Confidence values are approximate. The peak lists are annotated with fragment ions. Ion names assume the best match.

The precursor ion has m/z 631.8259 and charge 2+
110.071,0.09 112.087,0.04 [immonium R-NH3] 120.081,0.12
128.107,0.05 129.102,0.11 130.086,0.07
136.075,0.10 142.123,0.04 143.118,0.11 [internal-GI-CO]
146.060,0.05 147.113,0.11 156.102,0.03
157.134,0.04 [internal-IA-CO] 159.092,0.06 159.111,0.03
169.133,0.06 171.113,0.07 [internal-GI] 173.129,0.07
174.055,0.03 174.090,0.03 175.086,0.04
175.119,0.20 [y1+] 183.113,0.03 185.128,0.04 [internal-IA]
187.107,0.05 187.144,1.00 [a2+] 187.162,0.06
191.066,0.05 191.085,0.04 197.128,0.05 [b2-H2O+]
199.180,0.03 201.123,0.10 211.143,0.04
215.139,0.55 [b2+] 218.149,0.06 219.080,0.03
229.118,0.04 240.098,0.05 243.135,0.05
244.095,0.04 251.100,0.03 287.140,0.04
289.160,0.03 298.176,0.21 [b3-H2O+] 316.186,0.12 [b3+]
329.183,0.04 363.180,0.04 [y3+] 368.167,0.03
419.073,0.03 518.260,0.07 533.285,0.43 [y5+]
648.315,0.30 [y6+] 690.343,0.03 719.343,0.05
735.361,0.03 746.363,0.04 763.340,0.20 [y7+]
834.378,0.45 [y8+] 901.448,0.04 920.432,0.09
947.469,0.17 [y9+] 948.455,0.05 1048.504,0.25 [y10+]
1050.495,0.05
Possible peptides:
1. TLTIADN(deam)GIGMR 99%
Formula: C52H91N15O19S
Theoretical neutral mass: 1261.6336 Da
Mass error: +2.9 ppm
Cleavages seen: 8 of 11

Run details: The proteins were cleaved with trypsin. The spectra come from Q Exactive, and fragmentation was by HCD.